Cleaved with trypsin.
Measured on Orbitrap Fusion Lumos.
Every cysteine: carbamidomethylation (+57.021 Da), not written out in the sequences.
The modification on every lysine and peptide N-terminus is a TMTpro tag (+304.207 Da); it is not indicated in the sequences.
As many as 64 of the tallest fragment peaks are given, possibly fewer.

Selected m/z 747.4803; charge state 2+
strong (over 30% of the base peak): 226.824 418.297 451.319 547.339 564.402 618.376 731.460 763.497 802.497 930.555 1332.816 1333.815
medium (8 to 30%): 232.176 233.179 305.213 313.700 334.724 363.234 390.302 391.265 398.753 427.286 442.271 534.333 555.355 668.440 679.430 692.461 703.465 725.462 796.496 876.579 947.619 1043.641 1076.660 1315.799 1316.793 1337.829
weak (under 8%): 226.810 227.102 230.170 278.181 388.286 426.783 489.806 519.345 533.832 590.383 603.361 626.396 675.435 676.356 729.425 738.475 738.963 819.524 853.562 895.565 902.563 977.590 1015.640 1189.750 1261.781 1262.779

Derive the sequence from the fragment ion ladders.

The precursor ion (m/z 747.4803, charge 2+) has a neutral mass of 1492.946 Da.

The y-ion series, read from the C-terminus, with a start of 19.018 (water plus a proton):
y1 451.319: +432.301 = K(+304.21)
y2 564.402: +113.083 = L/I
y3 692.461: +128.059 = Q
y4 763.497: +71.036 = A
y5 876.579: +113.082 = L/I
y6 947.619: +71.040 = A
y7 1076.660: +129.041 = E
Subtract the last y ion from the whole peptide (MH+): 417.29 = L/I with the terminal +304.21

Take a proton (1.007) as the start and read the b series from the N-terminus:
b1 418.297: +417.290 = L/I with the terminal +304.21
b2 547.339: +129.042 = E
b3 618.376: +71.037 = A
b4 731.460: +113.084 = L/I
b5 802.497: +71.037 = A
b6 930.555: +128.058 = Q
b7 1043.641: +113.086 = L/I
From the end of the b ladder to the whole peptide (MH+, less water): 432.30 = K(+304.21)

We match the spectrum to LEAIAQIK, calculated mass 1492.947 Da. The mass differences alone cannot distinguish L from I.

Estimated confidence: near certain
Marked peaks:
305.213 → intact tag
390.302 → a1
418.297 → b1
451.319 → y1
519.345 → a2
547.339 → b2
564.402 → y2
590.383 → a3
618.376 → b3
675.435 → y3-NH3
692.461 → y3
703.465 → a4
731.460 → b4
738.475 → p-H2O++
738.963 → p-NH3++
763.497 → y4
802.497 → b5
876.579 → y5
902.563 → a6
930.555 → b6
947.619 → y6
1015.640 → a7
1043.641 → b7
1076.660 → y7
Apparently also in the isolation window: HLAVAVTPVAGQLDLK (3+), giving b2 555.355, b3 626.396, y3 679.430, b4 725.462, b5 796.496, b6 895.565, y6 977.590